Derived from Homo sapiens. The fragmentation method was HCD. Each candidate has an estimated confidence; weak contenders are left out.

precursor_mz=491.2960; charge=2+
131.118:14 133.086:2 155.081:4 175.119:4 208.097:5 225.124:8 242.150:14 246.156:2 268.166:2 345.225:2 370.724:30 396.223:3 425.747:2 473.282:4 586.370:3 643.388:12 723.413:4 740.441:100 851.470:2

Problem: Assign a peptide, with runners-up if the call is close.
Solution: LQPGLQVAR
P(correct): 0.99
Other contenders: none

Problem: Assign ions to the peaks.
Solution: int PG = 155.081, y1 = 175.119, b2-NH3 = 225.124, b2 = 242.150, y2 = 246.156, int PGL = 268.166, y3 = 345.225, y7(2+) = 370.724, b4 = 396.223, y4 = 473.282, y5 = 586.370, y6 = 643.388, y7-NH3 = 723.413, y7 = 740.441, y8-NH3 = 851.470

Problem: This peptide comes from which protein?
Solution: Forkhead box protein D4-like 1 (FOXD4L1, Q9NU39), residues 55 to 63 (not unique: other genes encoding it, 5).

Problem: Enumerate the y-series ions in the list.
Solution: y1, y2, y3, y4, y5, y6 and y7.